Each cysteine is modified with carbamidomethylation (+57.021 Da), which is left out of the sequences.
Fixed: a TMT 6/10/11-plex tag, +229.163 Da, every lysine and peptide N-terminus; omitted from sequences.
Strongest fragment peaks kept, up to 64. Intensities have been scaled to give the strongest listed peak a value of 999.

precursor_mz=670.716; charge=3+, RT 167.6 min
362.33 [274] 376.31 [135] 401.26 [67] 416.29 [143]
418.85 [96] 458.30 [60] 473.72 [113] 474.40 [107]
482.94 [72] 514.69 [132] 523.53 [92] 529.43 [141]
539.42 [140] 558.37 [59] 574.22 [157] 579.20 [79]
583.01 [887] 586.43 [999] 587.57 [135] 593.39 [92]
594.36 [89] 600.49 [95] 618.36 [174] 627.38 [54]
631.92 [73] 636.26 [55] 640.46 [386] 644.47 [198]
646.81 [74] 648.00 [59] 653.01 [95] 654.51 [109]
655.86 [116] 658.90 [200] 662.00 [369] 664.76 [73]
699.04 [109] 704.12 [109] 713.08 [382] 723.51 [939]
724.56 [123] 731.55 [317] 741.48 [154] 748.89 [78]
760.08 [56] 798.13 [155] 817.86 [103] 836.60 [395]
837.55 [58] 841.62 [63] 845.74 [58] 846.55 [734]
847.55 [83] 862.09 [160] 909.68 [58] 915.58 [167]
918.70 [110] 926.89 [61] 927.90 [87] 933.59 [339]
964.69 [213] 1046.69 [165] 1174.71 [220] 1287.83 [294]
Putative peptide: WTTLN[Deamidated]SLQLHGLQLR, 0.99
Monoisotopic mass: 2009.1261 Da
Intensity explained: 75%
Protein: RNA cytosine C(5)-methyltransferase NSUN2 (NSUN2, Q08J23)
Protein positions: 287-301
Taxon: Homo sapiens
Stretches of unproven order: W1-T3, L12-Q13
Interpreted peaks:
| m/z | ion |
|---|---|
| 586.43 | y5 |
| 723.51 | y6 |
| 583.01 | y10++ |
| 846.55 | b5 |
| 836.60 | y7 |
| 640.46 | y11++ |
| 713.08 | b10++ |
| 933.59 | b6 |
| 731.55 | b4 |
| 1287.83 | b9 |
| 362.33 | y6++ |
| 1174.71 | b8 |
| 964.69 | y8 |
| 644.47 | b9++ |
| 618.36 | b3 |
| 915.58 | b6-H2O |
| 1046.69 | b7 |
| 862.09 | b13++ |
| 798.13 | b12++ or y14++ |
| 741.48 | b11++ |
| 416.29 | b1 or y3 |
| 529.43 | y4 |
| 539.42 | y9++ |
| 587.57 | y5 M+1 |
| 724.56 | y6 M+1 |
| 918.70 | b14++ |
| 704.12 | b10-H2O++ |
| 418.85 | y7++ |
| 600.49 | b3-H2O |
| 847.55 | b5 M+1 |
| 664.76 | precursor-H2O+++ |
| 482.94 | y8++ |
| 837.55 | y7 M+1 |
| 909.68 | b14-H2O++ |

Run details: The sample is from Homo sapiens. Conditions of this sample: run type: fraction series; strain: Jurkat; material: cells; health: T-cell acute lymphoblastic leukemia cell line; time: 4 hours; tmt channels: vehicle (DMSO) x3, ALV1 1 µM, ALV2 1 µM; fraction: 18. Digestion: trypsin. Fragmentation: CID; instrument: Orbitrap Fusion Lumos. Fragment tolerance: 0.5 m/z.